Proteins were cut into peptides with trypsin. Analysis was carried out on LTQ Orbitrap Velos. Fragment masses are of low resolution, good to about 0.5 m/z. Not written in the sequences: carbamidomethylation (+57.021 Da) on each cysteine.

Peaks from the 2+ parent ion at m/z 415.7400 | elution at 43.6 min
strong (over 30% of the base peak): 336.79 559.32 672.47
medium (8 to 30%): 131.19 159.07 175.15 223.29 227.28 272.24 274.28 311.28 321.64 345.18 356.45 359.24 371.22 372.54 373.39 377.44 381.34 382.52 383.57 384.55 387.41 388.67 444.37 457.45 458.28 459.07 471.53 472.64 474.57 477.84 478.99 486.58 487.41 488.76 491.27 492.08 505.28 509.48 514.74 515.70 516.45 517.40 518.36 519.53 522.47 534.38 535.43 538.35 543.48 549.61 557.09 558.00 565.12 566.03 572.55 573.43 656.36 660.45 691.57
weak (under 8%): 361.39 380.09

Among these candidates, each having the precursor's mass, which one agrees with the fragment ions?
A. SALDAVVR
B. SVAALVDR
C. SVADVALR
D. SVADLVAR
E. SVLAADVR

The peptide is SALDAVVR (A). Tally of matched b and y ions: 14 for A, 4 for B, 9 for C, 8 for D and 6 for E.

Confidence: 0.98
Fragment annotation:
mz,ion
559.32,y5
672.47,y6
336.79,y6++
444.37,y4
274.28,y2
272.24,b3
159.07,b2
373.39,y3
175.15,y1
131.19,a2
656.36,b7